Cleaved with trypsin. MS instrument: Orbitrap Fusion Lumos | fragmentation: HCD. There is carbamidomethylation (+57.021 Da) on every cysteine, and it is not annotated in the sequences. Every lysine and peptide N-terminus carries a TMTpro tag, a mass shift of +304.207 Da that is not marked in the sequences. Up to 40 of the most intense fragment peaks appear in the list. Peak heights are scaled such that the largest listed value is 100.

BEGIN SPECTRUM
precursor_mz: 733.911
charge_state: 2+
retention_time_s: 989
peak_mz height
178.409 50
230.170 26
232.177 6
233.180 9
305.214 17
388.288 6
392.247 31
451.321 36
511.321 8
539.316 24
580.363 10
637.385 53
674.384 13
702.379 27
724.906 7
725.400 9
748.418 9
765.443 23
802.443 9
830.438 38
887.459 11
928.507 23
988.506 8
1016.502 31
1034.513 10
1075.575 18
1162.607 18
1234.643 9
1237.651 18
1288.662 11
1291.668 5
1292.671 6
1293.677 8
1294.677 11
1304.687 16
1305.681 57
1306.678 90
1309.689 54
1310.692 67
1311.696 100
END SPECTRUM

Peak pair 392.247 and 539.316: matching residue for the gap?
A gap of 147.069 fits phenylalanine (F), residue mass 147.068.

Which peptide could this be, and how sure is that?
SFYQGEK, probability 99%

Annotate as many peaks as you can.
y1 451.32 | y2 580.36 | y3 637.39 | y4 765.44 | y5 928.51 | y6 1075.58 | b1 392.25 | b2 539.32 | b3 702.38 | b4 830.44 | b5 887.46 | b6 1016.50 | y4-NH3 748.42 | a2 511.32 | a3 674.38 | a4 802.44 | a6 988.51 | precursor-H2O++ 724.91 | precursor-NH3++ 725.40 | whole tag 305.21